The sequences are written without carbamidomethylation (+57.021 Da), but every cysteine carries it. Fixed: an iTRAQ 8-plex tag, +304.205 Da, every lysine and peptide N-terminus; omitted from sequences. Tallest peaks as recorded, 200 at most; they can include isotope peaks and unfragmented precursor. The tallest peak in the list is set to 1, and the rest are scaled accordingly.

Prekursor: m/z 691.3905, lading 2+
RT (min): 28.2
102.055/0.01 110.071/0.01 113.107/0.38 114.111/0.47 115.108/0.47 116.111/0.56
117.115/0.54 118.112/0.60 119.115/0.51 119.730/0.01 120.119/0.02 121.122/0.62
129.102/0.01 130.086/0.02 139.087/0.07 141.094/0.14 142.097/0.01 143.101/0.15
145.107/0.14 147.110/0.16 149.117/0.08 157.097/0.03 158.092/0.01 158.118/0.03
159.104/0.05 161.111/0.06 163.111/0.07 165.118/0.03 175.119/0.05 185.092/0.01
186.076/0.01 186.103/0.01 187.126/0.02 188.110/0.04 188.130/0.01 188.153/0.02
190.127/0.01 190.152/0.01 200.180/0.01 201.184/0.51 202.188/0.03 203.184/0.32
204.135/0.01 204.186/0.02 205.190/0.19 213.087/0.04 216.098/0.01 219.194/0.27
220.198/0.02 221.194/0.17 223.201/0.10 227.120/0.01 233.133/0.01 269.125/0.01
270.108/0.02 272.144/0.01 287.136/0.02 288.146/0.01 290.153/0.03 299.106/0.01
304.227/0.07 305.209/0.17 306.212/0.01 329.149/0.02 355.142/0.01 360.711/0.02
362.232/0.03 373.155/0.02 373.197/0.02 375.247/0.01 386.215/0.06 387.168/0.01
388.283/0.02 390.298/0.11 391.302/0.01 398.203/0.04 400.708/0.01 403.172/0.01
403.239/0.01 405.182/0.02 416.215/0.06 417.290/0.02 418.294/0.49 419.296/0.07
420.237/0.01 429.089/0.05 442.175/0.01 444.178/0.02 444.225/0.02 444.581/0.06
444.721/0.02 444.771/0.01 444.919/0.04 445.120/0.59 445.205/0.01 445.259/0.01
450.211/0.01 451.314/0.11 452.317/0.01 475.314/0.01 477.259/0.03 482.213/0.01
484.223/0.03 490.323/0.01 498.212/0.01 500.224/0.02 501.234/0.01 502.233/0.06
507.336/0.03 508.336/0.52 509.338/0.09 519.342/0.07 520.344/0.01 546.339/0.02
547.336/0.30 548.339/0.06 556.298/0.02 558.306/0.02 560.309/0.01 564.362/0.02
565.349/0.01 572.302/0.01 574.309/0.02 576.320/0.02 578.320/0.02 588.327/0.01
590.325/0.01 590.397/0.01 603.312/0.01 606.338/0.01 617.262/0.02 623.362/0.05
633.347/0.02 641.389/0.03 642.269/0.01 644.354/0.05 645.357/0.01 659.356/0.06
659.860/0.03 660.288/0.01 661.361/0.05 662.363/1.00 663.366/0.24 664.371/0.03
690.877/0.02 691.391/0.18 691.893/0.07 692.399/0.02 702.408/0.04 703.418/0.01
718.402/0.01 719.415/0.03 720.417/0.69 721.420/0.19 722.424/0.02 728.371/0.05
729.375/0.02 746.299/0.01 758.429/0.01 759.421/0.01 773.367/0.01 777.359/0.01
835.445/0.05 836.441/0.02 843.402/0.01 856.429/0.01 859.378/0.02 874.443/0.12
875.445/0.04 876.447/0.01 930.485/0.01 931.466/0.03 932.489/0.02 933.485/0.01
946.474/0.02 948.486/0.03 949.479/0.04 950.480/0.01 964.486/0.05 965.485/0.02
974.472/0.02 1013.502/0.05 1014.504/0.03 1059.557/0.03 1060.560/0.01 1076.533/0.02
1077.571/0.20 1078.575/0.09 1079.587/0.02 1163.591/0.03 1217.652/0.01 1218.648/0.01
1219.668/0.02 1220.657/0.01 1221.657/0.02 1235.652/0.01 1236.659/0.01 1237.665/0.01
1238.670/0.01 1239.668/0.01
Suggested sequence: LEDPDGK 99%
PTMs: only the fixed ones | Chemical formula: C46[13C]14H100N14[15N]2O20 | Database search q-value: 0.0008 | Observed mass: 1380.766 Da
Marked peaks:
102.055,immonium E
113.107,reporter
114.111,reporter
115.108,reporter
116.111,reporter
117.115,reporter
118.112,reporter
119.115,reporter
120.119,reporter
121.122,reporter
185.092,int(DP-CO)
213.087,int(DP)
270.108,int(PDG)
305.209,whole tag
306.212,whole tag 13C
360.711,y4++
390.298,a1
391.302,a1 13C
418.294,b1
419.296,b1 13C
451.314,y1
452.317,y1 13C
490.323,y2-H2O
508.336,y2
509.338,y2 13C
519.342,a2
520.344,a2 13C
547.336,b2
548.339,b2 13C
606.338,y3-NH3
623.362,y3
644.354,b3-H2O
645.357,b3-H2O 13C
662.363,b3
663.366,b3 13C
664.371,b3 13C2
691.391,precursor++
691.893,precursor++ 13C
692.399,precursor++ 13C2
702.408,y4-H2O
703.418,y4-H2O 13C
720.417,y4
721.420,y4 13C
722.424,y4 13C2
759.421,b4
835.445,y5
836.441,y5 13C
856.429,b5-H2O
874.443,b5
875.445,b5 13C
876.447,b5 13C2
931.466,b6
946.474,y6-H2O
964.486,y6
965.485,y6 13C

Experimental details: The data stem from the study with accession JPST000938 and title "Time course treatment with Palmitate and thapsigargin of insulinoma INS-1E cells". Sampled organism(s): Rattus rattus. Sample details: material: INS-1E insulinoma cells; strain: INS-1E. Digested with trypsin. Setup: LTQ Orbitrap Velos, HCD.